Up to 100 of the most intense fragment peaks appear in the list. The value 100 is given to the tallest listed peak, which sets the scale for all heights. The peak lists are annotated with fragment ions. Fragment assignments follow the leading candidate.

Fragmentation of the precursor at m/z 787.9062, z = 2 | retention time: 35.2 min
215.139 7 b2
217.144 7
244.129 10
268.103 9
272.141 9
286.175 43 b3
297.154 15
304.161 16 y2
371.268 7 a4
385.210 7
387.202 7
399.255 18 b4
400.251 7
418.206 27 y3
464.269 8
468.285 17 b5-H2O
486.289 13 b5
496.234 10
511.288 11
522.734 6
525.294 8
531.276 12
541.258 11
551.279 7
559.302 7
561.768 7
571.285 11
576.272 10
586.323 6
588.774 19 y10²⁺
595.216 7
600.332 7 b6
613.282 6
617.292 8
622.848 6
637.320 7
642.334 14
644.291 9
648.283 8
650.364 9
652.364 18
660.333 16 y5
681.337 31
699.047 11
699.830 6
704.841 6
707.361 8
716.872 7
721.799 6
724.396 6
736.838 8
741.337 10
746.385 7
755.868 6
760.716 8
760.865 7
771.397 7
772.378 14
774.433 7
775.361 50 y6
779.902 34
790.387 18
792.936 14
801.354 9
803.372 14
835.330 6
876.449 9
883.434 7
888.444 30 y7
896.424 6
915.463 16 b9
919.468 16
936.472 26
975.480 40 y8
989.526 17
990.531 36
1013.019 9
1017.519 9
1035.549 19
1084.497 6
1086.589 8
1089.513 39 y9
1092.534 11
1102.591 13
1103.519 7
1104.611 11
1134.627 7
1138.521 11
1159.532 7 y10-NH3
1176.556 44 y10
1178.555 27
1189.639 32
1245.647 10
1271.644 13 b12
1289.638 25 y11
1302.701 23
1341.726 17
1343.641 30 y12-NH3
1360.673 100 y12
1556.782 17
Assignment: TIALSNSIDEINER
ID confidence: confident, 99%
Modifications: none
Elemental formula: C65H111N19O26
Monoisotopic mass: 1573.7948 Da
Mass error: +2.0 ppm
Precursor neutral mass: 1573.798 Da
Another precursor seems to contribute: AAEISISQSQLALDK (2+), giving b4 385.210, y7 774.433, y9 989.526, y11 1189.639

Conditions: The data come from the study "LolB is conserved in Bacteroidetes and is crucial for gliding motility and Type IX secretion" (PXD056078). Species of origin: Flavobacterium johnsoniae. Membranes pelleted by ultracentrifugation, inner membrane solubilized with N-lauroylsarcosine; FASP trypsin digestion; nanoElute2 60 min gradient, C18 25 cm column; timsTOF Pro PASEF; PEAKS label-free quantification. The digesting enzyme was trypsin. Source instrument: timsTOF Pro.